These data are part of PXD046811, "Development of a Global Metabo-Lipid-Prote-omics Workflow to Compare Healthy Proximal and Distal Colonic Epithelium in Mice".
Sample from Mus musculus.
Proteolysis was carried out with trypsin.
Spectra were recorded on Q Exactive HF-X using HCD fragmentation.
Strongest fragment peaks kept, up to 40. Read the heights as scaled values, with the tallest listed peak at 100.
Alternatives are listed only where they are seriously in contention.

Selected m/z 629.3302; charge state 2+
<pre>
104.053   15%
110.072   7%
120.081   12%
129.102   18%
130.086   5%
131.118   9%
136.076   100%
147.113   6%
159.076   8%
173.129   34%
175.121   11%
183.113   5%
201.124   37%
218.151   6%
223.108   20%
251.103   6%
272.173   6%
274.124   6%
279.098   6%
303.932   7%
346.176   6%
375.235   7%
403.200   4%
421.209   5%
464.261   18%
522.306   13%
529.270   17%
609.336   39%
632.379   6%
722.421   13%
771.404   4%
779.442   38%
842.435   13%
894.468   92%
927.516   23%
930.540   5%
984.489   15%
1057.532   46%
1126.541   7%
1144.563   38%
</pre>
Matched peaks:
* 175.121 = y1
* 375.235 = y3
* 522.306 = y4
* 609.336 = y5
* 722.421 = y6
* 779.442 = y7
* 894.468 = y8
* 1057.532 = y9
* 529.270 = y9^2+
* 1144.563 = y10
* 201.124 = b2
* 183.113 = b2-18
* 346.176 = b3-18
* 173.129 = a2
* 223.108 = int. SY-28
* 251.103 = int. SY
* 279.098 = int. YN[+0.9840]
* 120.081 = Imm-F
* 136.076 = Imm-Y
Putative IDs: {"ISYN[+0.9840]GLSFSIR": "almost certain"}
Modifications: deamidation on N4 | Molecular formula: C57H88N14O18 | Monoisotopic mass: 1256.6401 Da | Share of listed intensity explained: 74% | Backbone bonds with an ion: 9 of 10 | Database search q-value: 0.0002 | Residues the ladder does not order: S9-I10